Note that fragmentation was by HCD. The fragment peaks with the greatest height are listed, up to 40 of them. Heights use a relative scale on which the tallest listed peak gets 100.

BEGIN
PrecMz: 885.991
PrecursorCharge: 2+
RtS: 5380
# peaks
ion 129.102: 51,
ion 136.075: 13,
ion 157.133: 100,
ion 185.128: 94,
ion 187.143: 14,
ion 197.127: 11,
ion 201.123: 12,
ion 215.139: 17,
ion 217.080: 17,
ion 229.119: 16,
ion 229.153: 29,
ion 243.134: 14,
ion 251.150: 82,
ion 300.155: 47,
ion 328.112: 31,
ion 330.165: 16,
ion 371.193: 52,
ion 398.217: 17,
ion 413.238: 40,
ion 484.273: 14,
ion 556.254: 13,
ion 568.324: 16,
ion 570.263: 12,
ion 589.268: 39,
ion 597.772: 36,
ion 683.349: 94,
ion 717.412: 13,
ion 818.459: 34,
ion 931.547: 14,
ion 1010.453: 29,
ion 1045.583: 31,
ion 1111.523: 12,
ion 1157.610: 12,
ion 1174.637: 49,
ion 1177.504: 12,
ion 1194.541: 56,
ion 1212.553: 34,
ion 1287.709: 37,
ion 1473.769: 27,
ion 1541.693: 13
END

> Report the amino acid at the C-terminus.
That is lysine (K).

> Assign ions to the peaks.
- 129.102: y1-H2O
- 157.133: a2
- 185.128: b2
- 300.155: int. LDA
- 413.238: b4
- 484.273: b5
- 717.412: y6
- 818.459: y7
- 931.547: y8
- 1045.583: y9
- 1157.610: y10-NH3
- 1174.637: y10
- 1287.709: y11
- 1473.769: y13

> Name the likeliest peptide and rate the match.
AILDALENLTAEELKK
Chance of being right: 0.99
Other possibilities: none